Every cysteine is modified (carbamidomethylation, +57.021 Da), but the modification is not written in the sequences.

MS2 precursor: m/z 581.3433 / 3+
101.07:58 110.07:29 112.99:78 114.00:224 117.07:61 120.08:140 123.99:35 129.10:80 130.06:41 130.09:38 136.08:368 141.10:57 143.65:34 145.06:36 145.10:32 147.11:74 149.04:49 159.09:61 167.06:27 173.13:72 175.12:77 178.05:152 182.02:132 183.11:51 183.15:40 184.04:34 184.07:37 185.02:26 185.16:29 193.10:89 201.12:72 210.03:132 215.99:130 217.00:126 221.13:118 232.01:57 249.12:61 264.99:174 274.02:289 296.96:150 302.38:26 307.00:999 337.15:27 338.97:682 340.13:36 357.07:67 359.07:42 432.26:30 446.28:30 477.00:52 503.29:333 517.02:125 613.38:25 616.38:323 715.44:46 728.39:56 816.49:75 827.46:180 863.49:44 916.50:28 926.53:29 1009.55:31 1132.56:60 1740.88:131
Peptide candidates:
#1 TAQKLDAVVTVIGTVAR - very strong, 99%
Mods: none
Precursor error: -1.0 ppm
Intensity explained: 18%
Backbone bonds with an ion: 8 of 16
Identified fragments: y5 503.29 | y6 616.38 | b8 827.46 | y1 175.12 | y8 816.49 | imm(Q) 101.07 | b7 728.39 | y7 715.44 | a2 145.10 | y4 446.28 | b9 926.53

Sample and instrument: Protease: trypsin. The measurements were made on Orbitrap Fusion. Multiply charged fragments may be listed at their singly charged m/z, since the data were charge-deconvoluted.